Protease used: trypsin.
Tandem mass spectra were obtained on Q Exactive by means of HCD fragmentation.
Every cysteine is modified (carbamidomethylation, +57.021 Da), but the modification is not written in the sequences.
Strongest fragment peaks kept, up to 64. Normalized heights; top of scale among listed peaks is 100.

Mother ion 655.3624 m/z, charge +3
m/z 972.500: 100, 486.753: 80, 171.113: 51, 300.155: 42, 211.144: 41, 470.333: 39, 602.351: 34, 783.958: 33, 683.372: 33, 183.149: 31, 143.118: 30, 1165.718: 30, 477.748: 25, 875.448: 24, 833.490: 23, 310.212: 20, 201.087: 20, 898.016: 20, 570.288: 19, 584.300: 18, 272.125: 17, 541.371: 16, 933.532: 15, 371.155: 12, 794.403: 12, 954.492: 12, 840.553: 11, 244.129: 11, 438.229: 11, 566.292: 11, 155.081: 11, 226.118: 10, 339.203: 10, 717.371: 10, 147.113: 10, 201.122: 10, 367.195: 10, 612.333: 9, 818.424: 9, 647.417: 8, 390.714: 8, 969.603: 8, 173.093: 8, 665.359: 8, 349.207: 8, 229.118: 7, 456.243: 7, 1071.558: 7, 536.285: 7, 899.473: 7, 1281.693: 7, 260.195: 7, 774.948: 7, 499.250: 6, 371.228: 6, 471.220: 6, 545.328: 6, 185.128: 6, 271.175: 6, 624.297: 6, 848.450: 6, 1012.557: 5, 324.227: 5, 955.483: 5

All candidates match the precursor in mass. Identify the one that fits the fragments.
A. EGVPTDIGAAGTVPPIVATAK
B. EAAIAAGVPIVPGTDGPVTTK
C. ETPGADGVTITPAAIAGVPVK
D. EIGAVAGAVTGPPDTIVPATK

B (EAAIAAGVPIVPGTDGPVTTK).

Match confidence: 99%
Assignments: 147.113 y1 | 349.207 y3 | 545.328 y5 | 602.351 y6 | 717.371 y7 | 818.424 y8 | 875.448 y9 | 438.229 y9++ | 972.500 y10 | 486.753 y10++ | 1071.558 y11 | 536.285 y11++ | 1281.693 y13 | 201.087 b2 | 272.125 b3 | 456.243 b5 | 584.300 b7 | 683.372 b8 | 954.492 y10-H2O | 955.483 y10-NH3 | 477.748 y10-H2O++ | 367.195 b4-H2O | 566.292 b7-H2O | 665.359 b8-H2O | 173.093 a2 | 244.129 a3 | 155.081 internal PG | 183.149 internal PI-CO | 185.128 internal AI | 201.122 internal VT | 211.144 internal PI | 310.212 internal VPI | 371.155 internal PGTD
Probably co-isolated: VAEVGTDKPVESVLAPLIK [z=3] - 171.113 b2 | 260.195 y2 | 300.155 b3 | 470.333 y4 | 541.371 y5 | 840.553 y8 | 1165.718 y11